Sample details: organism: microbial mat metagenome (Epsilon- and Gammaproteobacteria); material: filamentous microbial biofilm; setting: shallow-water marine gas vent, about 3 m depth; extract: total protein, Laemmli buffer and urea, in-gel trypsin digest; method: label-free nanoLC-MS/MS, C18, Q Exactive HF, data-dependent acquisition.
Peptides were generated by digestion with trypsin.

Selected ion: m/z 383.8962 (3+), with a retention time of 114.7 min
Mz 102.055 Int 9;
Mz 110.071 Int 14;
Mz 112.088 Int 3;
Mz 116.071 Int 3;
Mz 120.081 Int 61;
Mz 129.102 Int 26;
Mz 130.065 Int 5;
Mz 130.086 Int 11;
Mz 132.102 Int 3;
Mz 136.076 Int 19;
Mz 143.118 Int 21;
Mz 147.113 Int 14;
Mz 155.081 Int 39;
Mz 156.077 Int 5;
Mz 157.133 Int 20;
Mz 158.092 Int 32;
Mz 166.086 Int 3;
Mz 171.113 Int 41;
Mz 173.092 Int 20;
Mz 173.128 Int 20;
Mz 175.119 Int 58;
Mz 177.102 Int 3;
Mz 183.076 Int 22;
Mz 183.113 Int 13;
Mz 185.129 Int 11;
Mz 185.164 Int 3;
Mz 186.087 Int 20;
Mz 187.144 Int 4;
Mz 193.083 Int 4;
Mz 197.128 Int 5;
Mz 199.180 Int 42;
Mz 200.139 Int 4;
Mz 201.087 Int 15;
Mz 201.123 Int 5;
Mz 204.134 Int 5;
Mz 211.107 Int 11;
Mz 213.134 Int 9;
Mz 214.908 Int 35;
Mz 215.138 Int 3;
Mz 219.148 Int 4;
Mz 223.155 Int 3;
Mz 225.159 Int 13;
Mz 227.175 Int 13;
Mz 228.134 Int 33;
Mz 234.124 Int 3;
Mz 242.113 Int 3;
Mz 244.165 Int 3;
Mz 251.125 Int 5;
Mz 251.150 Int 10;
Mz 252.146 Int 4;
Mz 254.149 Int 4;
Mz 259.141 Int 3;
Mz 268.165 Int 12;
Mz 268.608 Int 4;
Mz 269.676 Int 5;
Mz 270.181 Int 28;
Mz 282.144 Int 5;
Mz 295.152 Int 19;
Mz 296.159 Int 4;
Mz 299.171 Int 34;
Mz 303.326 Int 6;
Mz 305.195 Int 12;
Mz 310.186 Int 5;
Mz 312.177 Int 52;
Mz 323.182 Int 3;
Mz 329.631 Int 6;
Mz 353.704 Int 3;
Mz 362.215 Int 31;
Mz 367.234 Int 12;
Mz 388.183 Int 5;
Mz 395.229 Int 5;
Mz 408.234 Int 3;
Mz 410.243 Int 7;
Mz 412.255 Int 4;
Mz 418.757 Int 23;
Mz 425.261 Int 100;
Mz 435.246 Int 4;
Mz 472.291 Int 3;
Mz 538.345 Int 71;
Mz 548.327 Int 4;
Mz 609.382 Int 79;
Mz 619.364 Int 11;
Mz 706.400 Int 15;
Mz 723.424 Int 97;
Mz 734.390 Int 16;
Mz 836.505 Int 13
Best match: EALINALIHR
How sure: secure, 99%
Formula: C51H88N16O14; Error: +0.2 ppm; Bonds covered: 8 of 9; Measured neutral mass: 1148.667 Da
Peak annotations: a1 (102.055), immonium H (110.071), immonium R-NH3 (112.088), internal AL-CO (157.133), y1-NH3 (158.092), a2 (173.092), y1 (175.119), b2-H2O (183.076), internal AL (185.129), internal NA (186.087), internal LI-CO (199.180), internal IN-CO (200.139), b2 (201.087), y3^2 (213.134), internal IH-CO (223.155), internal LI (227.175), internal IN (228.134), internal IH (251.150), y4^2 (269.676), y2-NH3 (295.152), b3-H2O (296.159), internal INA (299.171), y5^2 (305.195), y2 (312.177), y6-NH3^2 (353.704), y6^2 (362.215), y3-NH3 (408.234), y7-NH3^2 (410.243), internal ALIN (412.255), y7^2 (418.757), y3 (425.261), y4 (538.345), y5 (609.382), y6-NH3 (706.400), y6 (723.424), y7 (836.505)